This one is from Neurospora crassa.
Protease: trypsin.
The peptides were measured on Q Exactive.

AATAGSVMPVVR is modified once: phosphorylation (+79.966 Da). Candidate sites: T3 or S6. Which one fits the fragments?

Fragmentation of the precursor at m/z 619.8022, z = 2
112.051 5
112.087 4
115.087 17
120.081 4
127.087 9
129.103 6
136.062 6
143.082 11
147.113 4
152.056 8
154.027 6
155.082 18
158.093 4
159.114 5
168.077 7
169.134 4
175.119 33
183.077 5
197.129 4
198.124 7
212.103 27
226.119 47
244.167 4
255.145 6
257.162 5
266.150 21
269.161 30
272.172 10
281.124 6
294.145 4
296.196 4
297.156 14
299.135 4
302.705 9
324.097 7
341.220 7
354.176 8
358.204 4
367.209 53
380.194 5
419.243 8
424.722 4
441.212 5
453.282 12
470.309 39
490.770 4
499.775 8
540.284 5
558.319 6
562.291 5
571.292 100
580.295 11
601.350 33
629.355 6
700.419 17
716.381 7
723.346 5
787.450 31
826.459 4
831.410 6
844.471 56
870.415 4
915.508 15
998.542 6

T3 accounts for y7+ at 787.450, y8+ at 844.471 and y9+ at 915.508, which S6 cannot do. Site = T3; peptide = AAT(ph)AGSVMPVVR.

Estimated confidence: very high
Fragment matches:
- 844.471: y8+
- 226.119: b3-H3PO4+
- 470.309: y4+
- 601.350: y5+
- 175.119: y1+
- 787.450: y7+
- 700.419: y6+
- 115.087: a2+
- 915.508: y9+
- 297.156: b4-H3PO4+
- 453.282: y4-NH3+
- 143.082: b2+
- 354.176: b5-H3PO4+
- 499.775: y10-H3PO4++
- 324.097: b3+
- 998.542: y10-H3PO4+
- 441.212: b6-H3PO4+
- 257.162: y2-NH3+
- 112.087: R-NH3 immonium
- 158.093: y1-NH3+
- 169.134: int(PV-CO)
- 197.129: int(PV)
- 296.196: int(PVV)
- 826.459: y8-H2O+